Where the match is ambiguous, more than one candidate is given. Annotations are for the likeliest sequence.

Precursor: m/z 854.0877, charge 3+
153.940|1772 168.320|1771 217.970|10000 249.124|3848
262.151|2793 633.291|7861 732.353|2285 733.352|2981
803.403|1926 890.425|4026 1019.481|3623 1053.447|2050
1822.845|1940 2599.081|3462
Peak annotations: 633.291 [b10^2] | 803.403 [y13^2]
Likeliest peptide: LVM[Oxidation]ETIHDYFIDNPEISSRHK
Reliability: uncertain
Neutral mass: 2559.241 Da

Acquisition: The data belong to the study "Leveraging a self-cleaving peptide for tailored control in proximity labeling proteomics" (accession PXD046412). The specimen is from Homo sapiens. Sample conditions: material: cells; extract: streptavidin pull-down of biotinylated proteins. The proteins underwent trypsin digestion. Spectrometer: Q Exactive HF. The peak lists were processed by MaxQuant, which moves fragments of known charge to their 1+ m/z.